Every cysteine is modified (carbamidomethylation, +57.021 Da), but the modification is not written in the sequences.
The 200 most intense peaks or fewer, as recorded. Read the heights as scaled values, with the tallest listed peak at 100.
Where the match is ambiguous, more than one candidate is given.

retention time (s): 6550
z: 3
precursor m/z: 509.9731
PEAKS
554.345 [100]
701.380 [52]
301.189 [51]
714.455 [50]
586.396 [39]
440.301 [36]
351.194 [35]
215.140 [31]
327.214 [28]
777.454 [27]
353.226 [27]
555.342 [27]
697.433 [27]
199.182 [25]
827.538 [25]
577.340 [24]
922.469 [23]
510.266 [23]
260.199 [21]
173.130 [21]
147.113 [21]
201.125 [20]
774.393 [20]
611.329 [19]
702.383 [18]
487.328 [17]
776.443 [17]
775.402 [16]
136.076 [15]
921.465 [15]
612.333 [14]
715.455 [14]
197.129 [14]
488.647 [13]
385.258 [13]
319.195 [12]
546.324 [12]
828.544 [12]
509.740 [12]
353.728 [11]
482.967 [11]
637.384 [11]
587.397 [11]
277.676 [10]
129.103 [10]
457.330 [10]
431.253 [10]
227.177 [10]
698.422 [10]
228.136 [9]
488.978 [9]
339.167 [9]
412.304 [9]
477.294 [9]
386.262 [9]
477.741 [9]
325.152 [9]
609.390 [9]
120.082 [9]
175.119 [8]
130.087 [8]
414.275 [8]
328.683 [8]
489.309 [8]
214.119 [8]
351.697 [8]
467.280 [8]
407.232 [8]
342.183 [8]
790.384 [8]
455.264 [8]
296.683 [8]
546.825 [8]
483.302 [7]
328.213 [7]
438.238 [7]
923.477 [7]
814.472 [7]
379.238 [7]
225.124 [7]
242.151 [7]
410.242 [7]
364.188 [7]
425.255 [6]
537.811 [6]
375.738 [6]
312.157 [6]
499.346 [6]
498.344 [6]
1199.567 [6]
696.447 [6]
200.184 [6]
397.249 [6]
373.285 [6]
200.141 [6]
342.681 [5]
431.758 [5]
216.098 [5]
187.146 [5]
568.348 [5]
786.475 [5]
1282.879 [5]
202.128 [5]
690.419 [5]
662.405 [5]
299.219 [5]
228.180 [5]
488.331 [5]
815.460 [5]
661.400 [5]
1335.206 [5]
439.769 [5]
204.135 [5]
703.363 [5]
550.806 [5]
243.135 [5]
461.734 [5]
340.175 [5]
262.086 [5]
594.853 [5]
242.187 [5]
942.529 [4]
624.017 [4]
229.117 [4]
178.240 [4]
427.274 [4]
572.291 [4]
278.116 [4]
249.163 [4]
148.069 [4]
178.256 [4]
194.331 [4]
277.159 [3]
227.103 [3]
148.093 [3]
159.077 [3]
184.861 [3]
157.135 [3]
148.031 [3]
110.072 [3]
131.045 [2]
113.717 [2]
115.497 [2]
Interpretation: RAVINM(+15.99)LQVNILK
Conf.: almost certain, 99%
Mods: oxidation on M6
Elemental formula: C67H122N20O18S
Monoisotopic mass: 1526.8967 Da
Error: +0.5 ppm
Intensity explained: 40%
Backbone bonds with an ion: 10 of 12
Taxon: Caenorhabditis elegans
Neutral mass: 1526.897 Da
Order not fixed by the main ion series: R1-V3
Marked peaks: 129.103 is y1-H2O, 130.087 is y1-NH3, 147.113 is y1, 187.146 is y3²⁺, 242.187 is y2-H2O, 260.199 is y2, 277.676 is b5²⁺, 299.219 is a3, 327.214 is b3, 328.213 is b3 M+1, 351.194 is b6²⁺, 351.697 is b6²⁺ M+1, 373.285 is y3, 412.304 is a4, 414.275 is y7²⁺, 440.301 is b4, 455.264 is int(LQVN), 487.328 is y4, 488.331 is y4 M+1, 488.647 is p-CH4SO³⁺, 488.978 is p-CH4SO³⁺ M+1, 489.309 is p-CH4SO³⁺ M+2, 554.345 is b5, 586.396 is y5, 587.397 is y5 M+1, 637.384 is b6-CH4SO, 697.433 is y6-NH3, 701.380 is b6, 702.383 is b6 M+1, 714.455 is y6, 715.455 is y6 M+1, 786.475 is a7, 814.472 is b7, 827.538 is y7, 828.544 is y7 M+1, 942.529 is b8

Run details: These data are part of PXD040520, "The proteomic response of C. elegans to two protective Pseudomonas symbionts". Sample source (organism): Caenorhabditis elegans. Conditions of this sample: material: whole body; genotype: wild type; treatment: Pseudomonas lurida MYb11; time: 12 h post L4 (young adult); medium: peptone-free medium plates. Digest: trypsin. Instrument = Orbitrap Fusion Lumos; fragmentation = HCD.